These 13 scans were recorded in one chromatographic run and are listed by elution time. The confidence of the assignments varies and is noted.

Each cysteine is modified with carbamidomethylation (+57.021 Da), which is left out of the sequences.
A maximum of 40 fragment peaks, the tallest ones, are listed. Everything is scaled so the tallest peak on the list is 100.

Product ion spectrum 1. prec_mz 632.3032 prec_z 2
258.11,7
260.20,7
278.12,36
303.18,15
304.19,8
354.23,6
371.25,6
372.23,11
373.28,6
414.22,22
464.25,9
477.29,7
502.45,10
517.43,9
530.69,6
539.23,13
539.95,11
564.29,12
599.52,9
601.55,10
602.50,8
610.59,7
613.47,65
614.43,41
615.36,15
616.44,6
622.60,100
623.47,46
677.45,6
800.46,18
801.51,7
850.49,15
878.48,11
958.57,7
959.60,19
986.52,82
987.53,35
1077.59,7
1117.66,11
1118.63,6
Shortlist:
1. ARADLGSEADMK, probability 0.75
Peak labels:
258.11,7 ?
260.20,7 y2-H2O+
278.12,36 y2+
303.18,15 ?
304.19,8 ?
354.23,6 ?
371.25,6 ?
372.23,11 ?
373.28,6 ?
414.22,22 b4+
464.25,9 y4+
477.29,7 ?
502.45,10 ?
517.43,9 ?
530.69,6 ?
539.23,13 ?
539.95,11 ?
564.29,12 ?
599.52,9 ?
601.55,10 ?
602.50,8 ?
610.59,7 ?
613.47,65 ?
614.43,41 ?
615.36,15 ?
616.44,6 ?
622.60,100 ?
623.47,46 ?
677.45,6 ?
800.46,18 b8+
801.51,7 b8+ M+1
850.49,15 y8+
878.48,11 ?
958.57,7 a10+
959.60,19 ?
986.52,82 b10+
987.53,35 b10+ M+1
1077.59,7 ?
1117.66,11 b11+
1118.63,6 b11+ M+1

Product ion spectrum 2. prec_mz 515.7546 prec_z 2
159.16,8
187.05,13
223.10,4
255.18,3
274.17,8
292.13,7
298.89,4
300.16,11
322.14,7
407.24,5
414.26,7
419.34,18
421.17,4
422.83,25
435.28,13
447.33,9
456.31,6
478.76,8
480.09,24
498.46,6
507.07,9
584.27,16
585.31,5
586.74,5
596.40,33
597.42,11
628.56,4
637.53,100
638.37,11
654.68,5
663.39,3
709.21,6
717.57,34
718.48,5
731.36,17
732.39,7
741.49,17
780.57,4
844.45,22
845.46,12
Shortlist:
1. SVLFYCNK, probability 0.70
Peak labels:
159.16,8 a2+
187.05,13 b2+
223.10,4 ?
255.18,3 ?
274.17,8 ?
292.13,7 ?
298.89,4 ?
300.16,11 b3+
322.14,7 ?
407.24,5 ?
414.26,7 ?
419.34,18 a4+
421.17,4 y3+
422.83,25 y6++
435.28,13 ?
447.33,9 b4+
456.31,6 ?
478.76,8 ?
480.09,24 ?
498.46,6 ?
507.07,9 prec-H2O++
584.27,16 y4+
585.31,5 y4+ M+1
586.74,5 ?
596.40,33 ?
597.42,11 ?
628.56,4 ?
637.53,100 ?
638.37,11 ?
654.68,5 ?
663.39,3 ?
709.21,6 ?
717.57,34 ?
718.48,5 ?
731.36,17 y5+
732.39,7 y5+ M+1
741.49,17 ?
780.57,4 ?
844.45,22 y6+
845.46,12 y6+ M+1

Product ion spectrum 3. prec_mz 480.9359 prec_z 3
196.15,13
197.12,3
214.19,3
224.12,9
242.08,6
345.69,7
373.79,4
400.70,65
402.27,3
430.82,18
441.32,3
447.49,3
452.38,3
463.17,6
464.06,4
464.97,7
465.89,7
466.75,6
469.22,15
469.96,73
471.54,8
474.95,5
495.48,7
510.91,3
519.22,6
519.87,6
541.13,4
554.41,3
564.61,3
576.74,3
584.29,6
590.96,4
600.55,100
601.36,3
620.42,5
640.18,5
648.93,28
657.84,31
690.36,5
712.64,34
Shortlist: no reliable match

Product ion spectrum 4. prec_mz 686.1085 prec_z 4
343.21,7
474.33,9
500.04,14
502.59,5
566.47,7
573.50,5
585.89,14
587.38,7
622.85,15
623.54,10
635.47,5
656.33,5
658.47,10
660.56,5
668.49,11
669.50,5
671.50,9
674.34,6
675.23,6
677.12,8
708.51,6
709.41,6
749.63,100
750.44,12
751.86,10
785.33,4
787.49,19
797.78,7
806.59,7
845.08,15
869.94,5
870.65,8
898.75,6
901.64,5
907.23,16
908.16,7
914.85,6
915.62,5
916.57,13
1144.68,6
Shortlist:
1. RVYVDDVGVQLPMVPPHAPVHEMR, probability 0.70
Peak labels:
343.21,7 ?
474.33,9 ?
500.04,14 y13+++
502.59,5 ?
566.47,7 b10++
573.50,5 ?
585.89,14 y10++
587.38,7 ?
622.85,15 b11++
623.54,10 ?
635.47,5 ?
656.33,5 ?
658.47,10 ?
660.56,5 ?
668.49,11 ?
669.50,5 ?
671.50,9 b12++ or y5+
674.34,6 ?
675.23,6 ?
677.12,8 ?
708.51,6 ?
709.41,6 ?
749.63,100 y13++
750.44,12 ?
751.86,10 ?
785.33,4 ?
787.49,19 ?
797.78,7 ?
806.59,7 ?
845.08,15 ?
869.94,5 y15++
870.65,8 ?
898.75,6 ?
901.64,5 ?
907.23,16 ?
908.16,7 ?
914.85,6 ?
915.62,5 ?
916.57,13 ?
1144.68,6 ?

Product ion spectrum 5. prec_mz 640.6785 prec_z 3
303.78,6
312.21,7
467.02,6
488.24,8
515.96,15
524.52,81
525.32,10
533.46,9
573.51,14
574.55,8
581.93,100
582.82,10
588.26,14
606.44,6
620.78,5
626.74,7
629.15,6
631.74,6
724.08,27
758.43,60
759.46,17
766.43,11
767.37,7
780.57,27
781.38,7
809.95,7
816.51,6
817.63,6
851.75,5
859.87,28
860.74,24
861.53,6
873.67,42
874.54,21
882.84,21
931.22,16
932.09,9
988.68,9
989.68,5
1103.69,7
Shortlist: no reliable match

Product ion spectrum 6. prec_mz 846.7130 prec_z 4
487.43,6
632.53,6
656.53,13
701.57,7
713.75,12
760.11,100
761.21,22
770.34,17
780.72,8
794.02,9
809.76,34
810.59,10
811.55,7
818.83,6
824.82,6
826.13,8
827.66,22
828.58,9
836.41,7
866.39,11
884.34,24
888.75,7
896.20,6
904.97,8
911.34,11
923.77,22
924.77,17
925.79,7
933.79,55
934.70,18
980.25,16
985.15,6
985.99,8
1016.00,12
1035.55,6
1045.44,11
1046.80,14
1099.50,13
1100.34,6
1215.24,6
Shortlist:
1. RPCLSGCTLPVIALDLVPASGSGGPLLVSAHLR, probability 0.90
Formula: C148H251N43O43S2 | Intensity explained: 59% | Bond coverage: 8 of 32 | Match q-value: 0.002 | Organism: Trypanosoma brucei | Order not shown by the fragments: R1-L9, P10-I12, P18-S20, G21-R33
Peak labels:
487.43,6 ?
632.53,6 y13++
656.53,13 ?
701.57,7 ?
713.75,12 b13++
760.11,100 y16++
761.21,22 ?
770.34,17 b14++
780.72,8 y24+++
794.02,9 ?
809.76,34 y17++
810.59,10 ?
811.55,7 ?
818.83,6 ?
824.82,6 ?
826.13,8 ?
827.66,22 b15++
828.58,9 ?
836.41,7 ?
866.39,11 y18++
884.34,24 b16++
888.75,7 ?
896.20,6 ?
904.97,8 ?
911.34,11 ?
923.77,22 y19++
924.77,17 ?
925.79,7 ?
933.79,55 b17++
934.70,18 ?
980.25,16 y20++
985.15,6 ?
985.99,8 ?
1016.00,12 y21++
1035.55,6 ?
1045.44,11 b9+
1046.80,14 ?
1099.50,13 ?
1100.34,6 ?
1215.24,6 ?

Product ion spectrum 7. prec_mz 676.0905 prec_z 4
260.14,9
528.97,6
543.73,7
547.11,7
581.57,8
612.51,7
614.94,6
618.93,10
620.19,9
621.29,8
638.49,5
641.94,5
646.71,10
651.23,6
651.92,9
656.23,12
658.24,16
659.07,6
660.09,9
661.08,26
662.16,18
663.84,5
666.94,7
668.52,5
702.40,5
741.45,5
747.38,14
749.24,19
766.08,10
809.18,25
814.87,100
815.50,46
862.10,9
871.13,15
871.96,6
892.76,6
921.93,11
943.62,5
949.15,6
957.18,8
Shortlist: no peptide assigned

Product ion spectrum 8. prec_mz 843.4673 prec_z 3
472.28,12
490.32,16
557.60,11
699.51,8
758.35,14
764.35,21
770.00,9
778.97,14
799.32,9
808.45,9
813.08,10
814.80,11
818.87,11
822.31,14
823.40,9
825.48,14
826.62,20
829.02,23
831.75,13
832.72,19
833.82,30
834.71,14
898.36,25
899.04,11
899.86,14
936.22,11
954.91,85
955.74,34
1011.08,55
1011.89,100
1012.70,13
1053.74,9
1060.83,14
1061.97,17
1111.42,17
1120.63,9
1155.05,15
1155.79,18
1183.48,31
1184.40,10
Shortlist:
1. YGSTVLLEEMLELIDVPVPVRR, probability 0.90
Formula: C114H190N28O34S | Intensity explained: 36% | Bond coverage: 8 of 21 | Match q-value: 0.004 | Organism: Trypanosoma brucei | Order not shown by the fragments: E9-R22
Peak labels:
472.28,12 ?
490.32,16 b5-H2O+
557.60,11 ?
699.51,8 ?
758.35,14 ?
764.35,21 ?
770.00,9 ?
778.97,14 ?
799.32,9 ?
808.45,9 ?
813.08,10 ?
814.80,11 ?
818.87,11 ?
822.31,14 ?
823.40,9 ?
825.48,14 ?
826.62,20 ?
829.02,23 ?
831.75,13 ?
832.72,19 ?
833.82,30 y14++
834.71,14 ?
898.36,25 y15++
899.04,11 ?
899.86,14 ?
936.22,11 ?
954.91,85 y16++
955.74,34 ?
1011.08,55 y17++
1011.89,100 ?
1012.70,13 ?
1053.74,9 ?
1060.83,14 y18++
1061.97,17 ?
1111.42,17 y19++
1120.63,9 ?
1155.05,15 y20++
1155.79,18 ?
1183.48,31 y21++
1184.40,10 ?

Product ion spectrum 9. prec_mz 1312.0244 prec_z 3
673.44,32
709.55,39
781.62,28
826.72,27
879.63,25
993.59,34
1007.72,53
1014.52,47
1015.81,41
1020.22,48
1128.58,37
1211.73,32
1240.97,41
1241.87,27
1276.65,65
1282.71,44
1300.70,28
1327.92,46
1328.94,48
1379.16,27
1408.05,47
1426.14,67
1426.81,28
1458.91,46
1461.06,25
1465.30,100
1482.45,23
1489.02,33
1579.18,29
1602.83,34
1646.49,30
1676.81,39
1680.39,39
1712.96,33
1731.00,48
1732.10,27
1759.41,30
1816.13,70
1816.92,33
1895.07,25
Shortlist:
1. RLEAVGSSVDLISPIYDQFLELCAHLGAVASGFSALK, probability 0.90
Formula: C177H281N45O54S | Intensity explained: 34% | Bond coverage: 11 of 36 | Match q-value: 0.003 | Organism: Trypanosoma brucei | Order not shown by the fragments: R1-D10, P14-D17, Q18-L20, E21-L22, A24-H25, G27-A28, V29-A30, S31-K37
Peak labels:
673.44,32 ?
709.55,39 y7+
781.62,28 ?
826.72,27 ?
879.63,25 y9+
993.59,34 ?
1007.72,53 y11+
1014.52,47 ?
1015.81,41 ?
1020.22,48 ?
1128.58,37 ?
1211.73,32 ?
1240.97,41 b12+
1241.87,27 b12+ M+1
1276.65,65 ?
1282.71,44 ?
1300.70,28 ?
1327.92,46 b13+
1328.94,48 y14+
1379.16,27 ?
1408.05,47 b25++
1426.14,67 ?
1426.81,28 ?
1458.91,46 ?
1461.06,25 y27++
1465.30,100 ?
1482.45,23 ?
1489.02,33 y15+
1579.18,29 ?
1602.83,34 ?
1646.49,30 ?
1676.81,39 ?
1680.39,39 ?
1712.96,33 ?
1731.00,48 y17+
1732.10,27 y17+ M+1
1759.41,30 ?
1816.13,70 b17+
1816.92,33 ?
1895.07,25 ?

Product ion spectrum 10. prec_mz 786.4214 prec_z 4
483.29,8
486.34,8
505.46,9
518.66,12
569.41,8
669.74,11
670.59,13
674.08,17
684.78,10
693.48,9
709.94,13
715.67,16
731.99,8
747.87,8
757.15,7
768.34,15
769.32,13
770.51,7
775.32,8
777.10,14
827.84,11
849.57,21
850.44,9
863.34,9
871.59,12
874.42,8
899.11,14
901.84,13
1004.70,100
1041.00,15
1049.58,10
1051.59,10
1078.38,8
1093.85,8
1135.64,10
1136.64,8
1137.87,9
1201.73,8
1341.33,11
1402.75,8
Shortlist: unknown

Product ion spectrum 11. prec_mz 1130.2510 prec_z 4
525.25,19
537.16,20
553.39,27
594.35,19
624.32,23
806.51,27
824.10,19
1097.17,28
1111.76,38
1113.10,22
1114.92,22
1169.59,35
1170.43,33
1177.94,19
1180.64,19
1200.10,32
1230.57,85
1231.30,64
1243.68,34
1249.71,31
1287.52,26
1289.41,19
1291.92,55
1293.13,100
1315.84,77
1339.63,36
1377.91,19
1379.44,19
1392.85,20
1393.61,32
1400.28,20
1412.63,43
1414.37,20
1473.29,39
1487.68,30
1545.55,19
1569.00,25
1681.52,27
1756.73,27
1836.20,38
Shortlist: no reliable match

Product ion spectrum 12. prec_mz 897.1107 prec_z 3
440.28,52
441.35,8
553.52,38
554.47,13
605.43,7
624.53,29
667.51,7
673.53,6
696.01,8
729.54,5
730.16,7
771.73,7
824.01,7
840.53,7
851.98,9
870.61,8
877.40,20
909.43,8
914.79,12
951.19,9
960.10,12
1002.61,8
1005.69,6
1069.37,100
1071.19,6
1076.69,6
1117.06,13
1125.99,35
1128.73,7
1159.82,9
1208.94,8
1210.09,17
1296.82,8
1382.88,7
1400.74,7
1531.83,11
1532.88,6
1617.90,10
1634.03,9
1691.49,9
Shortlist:
1. DLCDTPLETLLQMCEVFALPAPR, probability 0.90
Formula: C117H189N29O37S3 | Intensity explained: 64% | Bond coverage: 8 of 22 | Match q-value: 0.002 | Organism: Trypanosoma brucei | Order not shown by the fragments: D1-T5, P6-L10, L11-M13, C14-E15, P20-R23
Peak labels:
440.28,52 y4+
441.35,8 y4+ M+1
553.52,38 y5+
554.47,13 y5+ M+1
605.43,7 b5+
624.53,29 y6+
667.51,7 ?
673.53,6 ?
696.01,8 ?
729.54,5 ?
730.16,7 ?
771.73,7 y7+
824.01,7 ?
840.53,7 ?
851.98,9 ?
870.61,8 y8+
877.40,20 ?
909.43,8 ?
914.79,12 ?
951.19,9 b16-H2O++
960.10,12 b16++
1002.61,8 ?
1005.69,6 ?
1069.37,100 b18++
1071.19,6 ?
1076.69,6 ?
1117.06,13 ?
1125.99,35 b19++
1128.73,7 ?
1159.82,9 y10+
1208.94,8 ?
1210.09,17 ?
1296.82,8 ?
1382.88,7 b12-NH3+
1400.74,7 y12-H2O+
1531.83,11 y13+
1532.88,6 y13+ M+1
1617.90,10 ?
1634.03,9 ?
1691.49,9 ?

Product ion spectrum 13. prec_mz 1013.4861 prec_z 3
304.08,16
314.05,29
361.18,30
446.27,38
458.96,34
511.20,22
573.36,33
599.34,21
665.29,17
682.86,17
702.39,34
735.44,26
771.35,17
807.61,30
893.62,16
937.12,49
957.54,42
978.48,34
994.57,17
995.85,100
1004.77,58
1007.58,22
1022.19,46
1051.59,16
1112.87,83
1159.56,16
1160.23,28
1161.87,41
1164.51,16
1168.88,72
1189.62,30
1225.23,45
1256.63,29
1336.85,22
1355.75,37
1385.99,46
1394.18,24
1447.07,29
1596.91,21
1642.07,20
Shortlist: not identified

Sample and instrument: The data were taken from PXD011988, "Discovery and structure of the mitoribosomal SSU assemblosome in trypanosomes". The sample was prepared from Trypanosoma brucei brucei TREU927. Experimental condition: strain: TREU927; material: affinity-purified mitoribosomal small subunit assembly intermediate. Peptides were generated by digestion with trypsin. The spectra were recorded on LTQ Orbitrap Elite. Low-resolution MS/MS; allow 0.5 m/z on fragment masses.